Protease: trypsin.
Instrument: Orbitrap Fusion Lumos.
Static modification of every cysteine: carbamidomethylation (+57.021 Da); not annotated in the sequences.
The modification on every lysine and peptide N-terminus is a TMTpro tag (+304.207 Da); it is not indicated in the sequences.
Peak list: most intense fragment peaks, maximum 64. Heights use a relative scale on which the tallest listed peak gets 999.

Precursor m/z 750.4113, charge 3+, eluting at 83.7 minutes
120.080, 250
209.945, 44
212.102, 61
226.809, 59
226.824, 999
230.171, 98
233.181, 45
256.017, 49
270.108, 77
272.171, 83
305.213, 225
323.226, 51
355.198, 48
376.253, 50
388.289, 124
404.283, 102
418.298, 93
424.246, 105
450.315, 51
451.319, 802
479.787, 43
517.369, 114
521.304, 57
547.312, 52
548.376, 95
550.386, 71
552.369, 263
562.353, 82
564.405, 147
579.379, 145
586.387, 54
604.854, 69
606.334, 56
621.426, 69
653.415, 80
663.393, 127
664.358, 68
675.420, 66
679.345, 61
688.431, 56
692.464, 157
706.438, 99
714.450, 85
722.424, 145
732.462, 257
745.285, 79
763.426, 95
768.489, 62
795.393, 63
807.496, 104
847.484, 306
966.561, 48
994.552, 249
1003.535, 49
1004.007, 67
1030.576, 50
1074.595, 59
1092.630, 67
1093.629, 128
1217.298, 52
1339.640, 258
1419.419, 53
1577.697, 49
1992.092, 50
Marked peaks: 451.319 [y1] | 579.379 [y2] | 692.464 [y3] | 807.496 [y4] | 418.298 [b1] | 517.369 [b2] | 847.484 [b5] | 994.552 [b6] | 1093.629 [b7] | 562.353 [y2-NH3] | 586.387 [b3-H2O] | 966.561 [a6] | 120.080 [Imm-F] | 305.213 [cleaved tag]
Peptide call: LVSNEFVAMM[Oxidation]DLQK
How sure: 0.50
Could also be: LVSNEFVAM[Oxidation]MDLQK, 0.50
The site of the modification is ambiguous.
Neutral mass: 2248.212 Da